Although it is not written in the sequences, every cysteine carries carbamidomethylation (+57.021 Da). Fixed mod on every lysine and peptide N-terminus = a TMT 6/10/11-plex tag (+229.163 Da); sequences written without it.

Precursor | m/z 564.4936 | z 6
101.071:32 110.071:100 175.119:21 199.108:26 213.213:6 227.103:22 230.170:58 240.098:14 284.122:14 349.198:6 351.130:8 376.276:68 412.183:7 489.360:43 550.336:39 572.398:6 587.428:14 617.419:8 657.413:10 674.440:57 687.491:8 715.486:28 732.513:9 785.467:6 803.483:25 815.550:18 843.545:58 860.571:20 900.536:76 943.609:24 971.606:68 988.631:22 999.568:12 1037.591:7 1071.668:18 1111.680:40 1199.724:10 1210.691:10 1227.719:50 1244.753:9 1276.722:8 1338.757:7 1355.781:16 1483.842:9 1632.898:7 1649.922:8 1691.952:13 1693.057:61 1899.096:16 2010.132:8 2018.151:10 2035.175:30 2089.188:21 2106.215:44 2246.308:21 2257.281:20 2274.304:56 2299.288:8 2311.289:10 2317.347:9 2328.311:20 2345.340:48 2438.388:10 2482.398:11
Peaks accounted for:
mz,ion
376.276,y1 +K
489.360,y2 +L
617.419,y3 +Q
674.440,y4 +G
803.483,y5 +E
900.536,y6 +P
1037.591,y7 +H
1276.722,y10 +PAA
1899.096,y14
587.428,b1 +K
715.486,b2 +Q
843.545,b3 +Q
971.606,b4 +Q
550.336,b5 2+ +Q
1227.719,b6 +Q
1355.781,b7 +Q
1483.842,b8 +Q
2035.175,b11 +GHK
2106.215,b12 +A
2274.304,b14 +PA
2345.340,b15 +A
2482.398,b16 +H
657.413,y4-NH3
785.467,y5-H2O
2010.132,y15-NH3
1210.691,b6-NH3
1338.757,b7-NH3
2018.151,b11-NH3
2089.188,b12-NH3
2257.281,b14-NH3
2328.311,b15-NH3
687.491,a2
815.550,a3
943.609,a4
1199.724,a6
2246.308,a14
2317.347,a15
199.108,internal-PE-CO
227.103,internal-PE
284.122,internal-PEG
412.183,internal-PEGQ
101.071,Imm-Q
110.071,Imm-H
230.170,tag ion
Match: KQQQQQQQGHKAPAAHPEGQLK - 0.99
PTMs: only the fixed ones
Chemical formula: C136[13C]16H249N41[15N]4O41
Theoretical neutral mass: 3380.9201 Da
Bonds covered: 18 of 21
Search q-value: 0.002
Neutral mass: 3380.918 Da

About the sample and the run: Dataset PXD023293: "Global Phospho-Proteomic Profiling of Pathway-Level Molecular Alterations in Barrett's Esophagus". organism=Homo sapiens. Conditions of this sample: material: esophageal biopsy; multiplexed: Barrett's esophagus, paired adjacent normal and non-Barrett's control biopsies. Protein cleavage by trypsin. The mass spectrometer used for acquisition was Q Exactive HF-X. Where isotope peaks gave a fragment's charge, it was converted to its singly charged m/z.